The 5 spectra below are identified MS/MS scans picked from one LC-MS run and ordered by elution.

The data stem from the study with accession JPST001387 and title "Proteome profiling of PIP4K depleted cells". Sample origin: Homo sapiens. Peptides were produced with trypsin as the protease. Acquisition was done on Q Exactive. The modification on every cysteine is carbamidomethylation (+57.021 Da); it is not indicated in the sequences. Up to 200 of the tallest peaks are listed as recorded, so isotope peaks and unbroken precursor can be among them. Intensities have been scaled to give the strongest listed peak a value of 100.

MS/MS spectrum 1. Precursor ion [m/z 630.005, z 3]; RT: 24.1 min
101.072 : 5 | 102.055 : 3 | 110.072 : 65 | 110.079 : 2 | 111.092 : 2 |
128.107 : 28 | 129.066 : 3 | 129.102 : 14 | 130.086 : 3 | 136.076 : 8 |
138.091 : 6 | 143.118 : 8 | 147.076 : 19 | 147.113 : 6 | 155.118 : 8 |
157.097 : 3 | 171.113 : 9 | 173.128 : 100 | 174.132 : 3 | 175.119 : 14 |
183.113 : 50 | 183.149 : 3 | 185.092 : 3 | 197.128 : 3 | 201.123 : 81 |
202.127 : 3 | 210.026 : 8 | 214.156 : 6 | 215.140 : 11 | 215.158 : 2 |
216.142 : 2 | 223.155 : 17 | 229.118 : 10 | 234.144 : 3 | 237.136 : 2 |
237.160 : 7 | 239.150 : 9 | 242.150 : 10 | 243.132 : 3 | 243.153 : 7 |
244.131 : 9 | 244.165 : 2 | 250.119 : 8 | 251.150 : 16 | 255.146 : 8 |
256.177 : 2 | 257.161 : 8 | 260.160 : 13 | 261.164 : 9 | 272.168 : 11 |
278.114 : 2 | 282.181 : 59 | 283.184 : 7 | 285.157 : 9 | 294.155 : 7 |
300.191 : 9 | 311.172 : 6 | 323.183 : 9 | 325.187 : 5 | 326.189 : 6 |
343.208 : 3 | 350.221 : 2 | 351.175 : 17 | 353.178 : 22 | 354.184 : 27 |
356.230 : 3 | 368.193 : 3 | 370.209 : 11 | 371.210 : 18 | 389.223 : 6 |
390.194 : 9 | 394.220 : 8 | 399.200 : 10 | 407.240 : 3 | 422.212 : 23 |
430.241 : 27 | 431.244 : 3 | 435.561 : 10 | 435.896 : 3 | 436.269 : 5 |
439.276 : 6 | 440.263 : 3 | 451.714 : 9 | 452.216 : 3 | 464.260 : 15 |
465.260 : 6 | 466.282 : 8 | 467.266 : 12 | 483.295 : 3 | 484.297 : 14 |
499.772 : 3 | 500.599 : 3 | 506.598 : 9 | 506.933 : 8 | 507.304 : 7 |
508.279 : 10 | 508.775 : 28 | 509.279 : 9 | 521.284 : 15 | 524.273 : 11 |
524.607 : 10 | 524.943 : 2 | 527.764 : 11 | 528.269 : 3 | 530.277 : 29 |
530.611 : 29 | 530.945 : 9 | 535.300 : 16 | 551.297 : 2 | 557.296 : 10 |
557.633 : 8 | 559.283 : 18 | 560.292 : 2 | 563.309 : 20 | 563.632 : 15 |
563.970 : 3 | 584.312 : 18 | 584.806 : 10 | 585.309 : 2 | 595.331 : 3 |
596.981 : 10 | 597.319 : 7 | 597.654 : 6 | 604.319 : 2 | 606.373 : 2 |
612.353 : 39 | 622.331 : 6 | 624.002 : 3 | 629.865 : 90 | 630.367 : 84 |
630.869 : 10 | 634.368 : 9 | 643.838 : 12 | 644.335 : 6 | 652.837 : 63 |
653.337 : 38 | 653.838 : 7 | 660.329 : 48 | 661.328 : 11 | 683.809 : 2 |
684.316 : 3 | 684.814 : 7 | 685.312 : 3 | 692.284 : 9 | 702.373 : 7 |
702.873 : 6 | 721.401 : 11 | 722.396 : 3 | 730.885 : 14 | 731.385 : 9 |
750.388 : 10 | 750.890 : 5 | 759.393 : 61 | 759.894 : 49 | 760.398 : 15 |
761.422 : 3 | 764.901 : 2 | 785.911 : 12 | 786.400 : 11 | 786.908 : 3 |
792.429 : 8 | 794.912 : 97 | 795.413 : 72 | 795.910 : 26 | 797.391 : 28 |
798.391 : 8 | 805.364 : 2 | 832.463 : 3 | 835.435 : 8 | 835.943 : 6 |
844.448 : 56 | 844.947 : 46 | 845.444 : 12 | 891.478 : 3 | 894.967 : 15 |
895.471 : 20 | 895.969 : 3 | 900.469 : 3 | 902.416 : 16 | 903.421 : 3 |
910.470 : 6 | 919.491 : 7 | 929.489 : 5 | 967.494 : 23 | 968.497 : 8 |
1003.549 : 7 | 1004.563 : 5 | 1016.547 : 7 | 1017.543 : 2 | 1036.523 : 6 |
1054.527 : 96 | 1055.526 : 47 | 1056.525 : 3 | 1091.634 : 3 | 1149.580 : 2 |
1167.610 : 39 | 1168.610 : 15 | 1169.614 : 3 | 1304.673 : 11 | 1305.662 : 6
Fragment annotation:
a2 173.128
y16++ 794.912
y10 1054.527
b2 201.123
y16++ isotope 795.413
immonium H 110.072
y12++ 652.837
y15++ 759.393
b3-H2O 282.181
y17++ 844.448
b2-H2O 183.113
y15++ isotope 759.894
y6 660.329
y10 isotope 1055.526
y17++ isotope 844.947
y11 1167.610
y12++ isotope 653.337
y16+++ 530.277
y16+++ isotope 530.611
y7 797.391
y4 430.241
y16++ 2nd isotope 795.910
y9 967.494
y18++ isotope 895.471
y11++ 584.312
y5 559.283
int(HI-CO) 223.155
int(GGVH) 351.175
int(HI) 251.150
y11 isotope 1168.610
y15++ 2nd isotope 760.398
y18++ 894.967
int(GV-CO) 129.102
y14++ 730.885
y1 175.119
y16-H2O++ 785.911
b6-H2O 467.266
y12-H2O++ 643.838
y17++ 2nd isotope 845.444
y10++ 527.764
y6 isotope 661.328
b8 721.401
y2 272.168
y12 1304.673
y16-NH3++ 786.400
y7++ 399.200
y18+++ 596.981
y15-H2O++ 750.388
int(VAGG) 285.157
y16+++ 2nd isotope 530.945
int(VA) 171.113
y14++ isotope 731.385
y7-H2O++ 390.194
b3 300.191
y17-H2O++ 835.435
y2-NH3 255.146
y7 isotope 798.391
y9 isotope 968.497
int(VA-CO) 143.118
int(GVH) 294.155
y13++ 702.373
y18+++ isotope 597.319
y12++ 2nd isotope 653.838
b3-H2O isotope 283.184
y8 910.470
y12-H2O++ isotope 644.335
y13++ isotope 702.873
y10-H2O 1036.523
y18+++ 2nd isotope 597.654
y17-H2O++ isotope 835.943
int(AG-CO) 101.072
y15-H2O++ isotope 750.890
y10++ isotope 528.269
a2 isotope 174.132
parent-H2O+++ 624.002
y16-NH3++ isotope 786.908
y11 2nd isotope 1169.614
y3 343.208
y18++ 2nd isotope 895.969
y4 isotope 431.244
int(GV) 157.097
int(GVHI) 407.240
b2 isotope 202.127
int(AG) 129.066
y10 2nd isotope 1056.525
immonium E 102.055
int(VH) 237.136
y5 isotope 560.292
int(VHI) 350.221
Sequence: VTVAGGVHISGLHTESAPR, probability 99%
Molecular formula: C81H134N26O26; Theoretical neutral mass: 1886.9963 Da; Share of listed intensity explained: 64%; Neutral mass: 1886.993 Da

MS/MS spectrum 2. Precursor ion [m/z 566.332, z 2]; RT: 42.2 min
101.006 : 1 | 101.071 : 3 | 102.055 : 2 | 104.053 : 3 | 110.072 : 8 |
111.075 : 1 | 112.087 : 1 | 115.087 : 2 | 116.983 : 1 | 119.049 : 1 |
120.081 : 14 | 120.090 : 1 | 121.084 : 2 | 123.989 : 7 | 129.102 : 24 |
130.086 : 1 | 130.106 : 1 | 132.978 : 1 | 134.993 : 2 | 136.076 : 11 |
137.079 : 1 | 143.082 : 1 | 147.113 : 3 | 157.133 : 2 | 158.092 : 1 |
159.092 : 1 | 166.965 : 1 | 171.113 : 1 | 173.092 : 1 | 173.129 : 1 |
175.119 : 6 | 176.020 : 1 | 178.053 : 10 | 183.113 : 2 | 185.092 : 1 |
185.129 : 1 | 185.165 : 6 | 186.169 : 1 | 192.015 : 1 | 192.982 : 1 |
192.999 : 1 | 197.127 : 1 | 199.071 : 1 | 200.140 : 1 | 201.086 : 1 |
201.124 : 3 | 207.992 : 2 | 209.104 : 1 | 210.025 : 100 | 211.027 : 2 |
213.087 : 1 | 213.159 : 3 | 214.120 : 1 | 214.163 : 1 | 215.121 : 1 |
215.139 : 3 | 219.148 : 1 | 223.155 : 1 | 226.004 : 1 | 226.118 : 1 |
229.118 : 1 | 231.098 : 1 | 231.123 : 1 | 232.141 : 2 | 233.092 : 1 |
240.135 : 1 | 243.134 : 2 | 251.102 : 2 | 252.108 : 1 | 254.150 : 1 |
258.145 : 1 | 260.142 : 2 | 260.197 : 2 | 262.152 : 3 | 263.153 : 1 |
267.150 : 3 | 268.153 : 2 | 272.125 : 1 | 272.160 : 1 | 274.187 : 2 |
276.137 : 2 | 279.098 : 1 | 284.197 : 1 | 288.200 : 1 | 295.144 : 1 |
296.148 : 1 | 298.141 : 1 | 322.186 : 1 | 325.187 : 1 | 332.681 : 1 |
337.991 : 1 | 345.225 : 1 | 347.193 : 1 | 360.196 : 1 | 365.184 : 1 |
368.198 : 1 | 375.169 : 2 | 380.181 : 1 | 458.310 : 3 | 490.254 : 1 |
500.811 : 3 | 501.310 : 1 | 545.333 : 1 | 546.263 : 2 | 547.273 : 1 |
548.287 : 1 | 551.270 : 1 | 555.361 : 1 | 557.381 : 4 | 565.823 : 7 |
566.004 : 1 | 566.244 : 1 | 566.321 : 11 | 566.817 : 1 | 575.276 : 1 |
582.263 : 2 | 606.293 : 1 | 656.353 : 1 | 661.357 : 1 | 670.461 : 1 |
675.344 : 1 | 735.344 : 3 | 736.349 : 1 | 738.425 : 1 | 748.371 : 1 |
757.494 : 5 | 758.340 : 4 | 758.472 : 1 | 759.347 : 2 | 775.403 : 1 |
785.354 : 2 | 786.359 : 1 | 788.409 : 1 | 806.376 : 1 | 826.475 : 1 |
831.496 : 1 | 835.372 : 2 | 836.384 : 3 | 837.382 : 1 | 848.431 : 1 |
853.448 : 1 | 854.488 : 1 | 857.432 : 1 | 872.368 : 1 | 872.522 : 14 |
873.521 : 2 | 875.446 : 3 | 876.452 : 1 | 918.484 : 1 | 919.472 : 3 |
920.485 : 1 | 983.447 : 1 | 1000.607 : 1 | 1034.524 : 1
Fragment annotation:
y8 872.522
y1 175.119
y7 757.494
y5 557.381
immonium M 104.053
y9++ 500.811
y4 458.310
y8 isotope 873.521
b3 375.169
y2 232.141
b2 260.142
y6 670.461
y1-NH3 158.092
y9++ isotope 501.310
y9 1000.607
immonium R-NH3 112.087
y3 345.225
Sequence: MKDSLVLLGR, probability 90%
Molecular formula: C49H90N14O14S; Theoretical neutral mass: 1130.6482 Da; Share of listed intensity explained: 13%; Neutral mass: 1130.649 Da

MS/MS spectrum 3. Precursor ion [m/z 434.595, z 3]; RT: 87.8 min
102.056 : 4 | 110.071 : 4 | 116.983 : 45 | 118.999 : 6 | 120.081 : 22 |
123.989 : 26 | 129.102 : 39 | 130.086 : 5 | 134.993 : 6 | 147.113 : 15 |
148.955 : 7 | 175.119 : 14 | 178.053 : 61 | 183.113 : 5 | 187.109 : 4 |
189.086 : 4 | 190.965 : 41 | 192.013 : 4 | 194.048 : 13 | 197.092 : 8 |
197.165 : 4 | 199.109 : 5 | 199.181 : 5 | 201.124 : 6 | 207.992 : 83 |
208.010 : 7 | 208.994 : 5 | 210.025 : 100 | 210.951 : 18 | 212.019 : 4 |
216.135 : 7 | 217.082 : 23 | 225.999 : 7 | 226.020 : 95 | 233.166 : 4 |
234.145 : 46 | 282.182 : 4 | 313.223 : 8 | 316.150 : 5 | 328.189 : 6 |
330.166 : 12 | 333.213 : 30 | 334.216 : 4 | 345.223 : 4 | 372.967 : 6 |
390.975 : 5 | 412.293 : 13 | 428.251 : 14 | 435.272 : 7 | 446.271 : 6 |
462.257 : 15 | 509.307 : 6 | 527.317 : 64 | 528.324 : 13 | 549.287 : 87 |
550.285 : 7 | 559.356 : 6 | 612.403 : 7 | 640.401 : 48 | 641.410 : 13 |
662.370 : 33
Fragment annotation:
y5 549.287
b5 527.317
b6 640.401
y2 234.145
y1-H2O 129.102
y6 662.370
y3 333.213
y1 147.113
y4 462.257
b4 412.293
b6 isotope 641.410
b5 isotope 528.324
int(LSE) 330.166
b3 313.223
y2-H2O 216.135
a6 612.403
b5-H2O 509.307
int(LVD) 328.189
y1-NH3 130.086
b2-NH3 183.113
int(SEV) 316.150
y3 isotope 334.216
immonium E 102.056
Sequence: KALVDILSEVSK, probability 99%
Molecular formula: C58H104N14O19; Theoretical neutral mass: 1300.7602 Da; Share of listed intensity explained: 41%; Neutral mass: 1300.763 Da

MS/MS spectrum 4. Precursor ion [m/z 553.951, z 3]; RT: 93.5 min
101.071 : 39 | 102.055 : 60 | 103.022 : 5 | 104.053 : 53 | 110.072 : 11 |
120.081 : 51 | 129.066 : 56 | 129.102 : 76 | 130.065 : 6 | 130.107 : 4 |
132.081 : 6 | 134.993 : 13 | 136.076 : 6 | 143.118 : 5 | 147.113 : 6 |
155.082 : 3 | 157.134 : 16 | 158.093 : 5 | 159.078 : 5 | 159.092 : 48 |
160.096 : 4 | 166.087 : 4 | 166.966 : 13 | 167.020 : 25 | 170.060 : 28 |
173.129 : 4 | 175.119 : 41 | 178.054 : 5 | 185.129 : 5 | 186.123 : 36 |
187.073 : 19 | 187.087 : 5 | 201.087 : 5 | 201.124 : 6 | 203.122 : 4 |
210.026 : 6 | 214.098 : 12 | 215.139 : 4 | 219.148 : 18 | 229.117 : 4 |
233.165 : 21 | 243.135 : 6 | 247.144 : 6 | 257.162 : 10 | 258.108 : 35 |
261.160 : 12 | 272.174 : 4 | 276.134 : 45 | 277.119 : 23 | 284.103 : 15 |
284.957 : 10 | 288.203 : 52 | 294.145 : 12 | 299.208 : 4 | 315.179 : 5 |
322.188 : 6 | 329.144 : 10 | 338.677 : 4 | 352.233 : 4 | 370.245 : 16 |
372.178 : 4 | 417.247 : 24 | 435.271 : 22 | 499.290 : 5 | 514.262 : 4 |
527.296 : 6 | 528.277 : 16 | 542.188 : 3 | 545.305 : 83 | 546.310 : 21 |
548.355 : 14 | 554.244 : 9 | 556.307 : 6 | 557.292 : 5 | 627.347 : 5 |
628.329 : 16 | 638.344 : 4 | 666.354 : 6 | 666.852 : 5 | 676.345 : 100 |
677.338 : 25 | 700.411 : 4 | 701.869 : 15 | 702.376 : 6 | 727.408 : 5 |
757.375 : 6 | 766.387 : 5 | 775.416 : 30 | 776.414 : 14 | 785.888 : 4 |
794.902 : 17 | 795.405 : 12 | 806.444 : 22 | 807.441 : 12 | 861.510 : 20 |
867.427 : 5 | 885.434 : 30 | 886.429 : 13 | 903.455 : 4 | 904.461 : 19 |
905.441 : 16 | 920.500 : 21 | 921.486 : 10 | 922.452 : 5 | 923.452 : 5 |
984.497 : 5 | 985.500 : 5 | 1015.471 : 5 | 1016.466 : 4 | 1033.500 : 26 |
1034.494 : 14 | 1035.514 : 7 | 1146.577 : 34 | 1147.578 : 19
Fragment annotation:
y5 676.345
y4 545.305
immonium E 102.055
b2 129.066
immonium M 104.053
y2 288.203
y1 175.119
a2 101.071
int(GK) 186.123
b3 258.108
y9 1146.577
b9 885.434
y6 775.416
y8 1033.500
y3 417.247
y4 isotope 546.310
int(GE) 187.073
y9 isotope 1147.578
y7 904.461
y14++ 794.902
y4-NH3 528.277
int(AGKL) 370.245
y12++ 701.869
y6 isotope 776.414
y14++ isotope 795.405
b4 329.144
int(AGK) 257.162
y4-H2O 527.296
int(LE) 243.135
y12++ isotope 702.376
int(EV-CO) 201.124
y11++ 666.354
b7 627.347
y13++ 766.387
b10 984.497
y11++ isotope 666.852
int(GE-CO) 159.078
y1-NH3 158.093
int(EA) 201.087
b9-H2O 867.427
b10 isotope 985.500
int(LE-CO) 215.139
y14-H2O++ 785.888
int(EV) 229.117
int(GKL) 299.208
b6 514.262
int(LEE) 372.178
y5++ 338.677
Sequence: AGEAGKLEEVMQELR, probability 99%
Molecular formula: C69H118N20O25S; Theoretical neutral mass: 1658.8298 Da; Share of listed intensity explained: 54%; Neutral mass: 1658.831 Da

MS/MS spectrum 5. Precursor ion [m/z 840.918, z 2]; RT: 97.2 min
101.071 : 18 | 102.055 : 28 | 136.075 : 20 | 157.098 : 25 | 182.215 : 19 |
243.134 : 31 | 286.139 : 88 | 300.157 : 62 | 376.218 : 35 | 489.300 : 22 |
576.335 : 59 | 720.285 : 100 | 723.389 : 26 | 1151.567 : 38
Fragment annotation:
b3 286.139
int(GEL) 300.157
y5 576.335
y10 1151.567
y3 376.218
int(EL) 243.134
immonium E 102.055
b2 157.098
y4 489.300
immonium Q 101.071
Sequence: VGELMDQNAFSLTQK, probability 90%
Molecular formula: C72H117N19O25S; Theoretical neutral mass: 1679.8189 Da; Share of listed intensity explained: 71%; Neutral mass: 1679.821 Da